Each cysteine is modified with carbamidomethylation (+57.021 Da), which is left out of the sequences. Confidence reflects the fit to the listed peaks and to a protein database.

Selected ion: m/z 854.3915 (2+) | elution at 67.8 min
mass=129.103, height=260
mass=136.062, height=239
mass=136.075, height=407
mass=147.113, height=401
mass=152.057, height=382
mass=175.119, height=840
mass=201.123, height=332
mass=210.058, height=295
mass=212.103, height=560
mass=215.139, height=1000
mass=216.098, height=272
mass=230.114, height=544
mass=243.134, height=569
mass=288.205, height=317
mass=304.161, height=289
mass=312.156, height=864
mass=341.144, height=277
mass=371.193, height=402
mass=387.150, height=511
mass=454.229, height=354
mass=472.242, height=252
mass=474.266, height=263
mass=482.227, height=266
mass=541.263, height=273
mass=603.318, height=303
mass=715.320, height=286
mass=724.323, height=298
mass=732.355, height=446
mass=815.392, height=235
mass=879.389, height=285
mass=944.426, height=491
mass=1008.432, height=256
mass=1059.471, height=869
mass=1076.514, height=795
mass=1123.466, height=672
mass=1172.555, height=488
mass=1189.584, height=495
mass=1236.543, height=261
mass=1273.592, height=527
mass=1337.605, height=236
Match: LEQTLDEM(+15.99)EEAVER, probability 99%
Modifications: oxidation on M8
Formula: C69H114N18O30S
Calculated monoisotopic mass: 1706.7669 Da
Precursor mass error: +0.9 ppm
Species: Caenorhabditis elegans
Measured neutral mass: 1706.768 Da
Order not fixed by the main ion series: L1-E2, A11-V12
Labelled peaks: [(175.119, "y1"), (212.103, "int. QT-18"), (215.139, "a2"), (230.114, "int. QT"), (243.134, "b2"), (304.161, "y2"), (371.193, "b3"), (454.229, "b4-18"), (472.242, "b4"), (474.266, "y4"), (603.318, "y5"), (715.320, "y6-17"), (724.323, "y12-18^2+"), (732.355, "y6"), (815.392, "y7-64"), (879.389, "y7"), (1008.432, "y8"), (1123.466, "y9"), (1236.543, "y10"), (1273.592, "y11-64"), (1337.605, "y11")]

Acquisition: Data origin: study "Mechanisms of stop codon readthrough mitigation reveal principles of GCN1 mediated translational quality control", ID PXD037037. The study's record names Caenorhabditis elegans and Homo sapiens. Digest: trypsin. The mass spectrometer used was Q Exactive HF, with HCD as the fragmentation method.